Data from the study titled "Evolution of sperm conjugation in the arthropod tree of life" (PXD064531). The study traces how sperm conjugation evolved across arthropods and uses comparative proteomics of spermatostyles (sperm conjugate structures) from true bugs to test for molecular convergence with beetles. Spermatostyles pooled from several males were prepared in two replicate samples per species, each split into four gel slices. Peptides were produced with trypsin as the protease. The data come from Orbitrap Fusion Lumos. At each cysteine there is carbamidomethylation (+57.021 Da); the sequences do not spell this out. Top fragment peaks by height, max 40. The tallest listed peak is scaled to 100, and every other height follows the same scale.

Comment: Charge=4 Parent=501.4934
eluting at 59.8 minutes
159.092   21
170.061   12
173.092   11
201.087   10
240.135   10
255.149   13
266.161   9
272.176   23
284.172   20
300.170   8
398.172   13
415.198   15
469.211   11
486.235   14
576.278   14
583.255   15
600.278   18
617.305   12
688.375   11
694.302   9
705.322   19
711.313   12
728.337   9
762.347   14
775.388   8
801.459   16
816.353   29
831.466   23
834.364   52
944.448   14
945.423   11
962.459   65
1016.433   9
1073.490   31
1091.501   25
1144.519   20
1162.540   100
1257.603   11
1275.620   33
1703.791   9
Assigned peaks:
  284.172 y2
  576.278 y4
  705.322 y5
  834.364 y6
  962.459 y7
  1091.501 y8
  1162.540 y9
  1275.620 y10
  1703.791 y14
  300.170 b2
  415.198 b3
  486.235 b4
  600.278 b5
  728.337 b6
  266.161 y2-H2O
  816.353 y6-H2O
  944.448 y7-H2O
  1073.490 y8-H2O
  1144.519 y9-H2O
  1257.603 y10-H2O
  583.255 b5-NH3
  711.313 b6-NH3
  272.176 a2
  173.092 int(AE-CO)
  201.087 int(AE)
  159.092 imm W
Proposed sequence: WLDANQLAEKEEYEHK [0.99]
Modifications: none
Elemental formula: C89H131N23O30
Monoisotopic mass: 2001.9432 Da
Mass error: +0.6 ppm
Matched intensity: 78%
Cleavages seen: 12 of 15
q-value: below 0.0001
Order not fixed by the main ion series: W1-L2, Y13-E14, H15-K16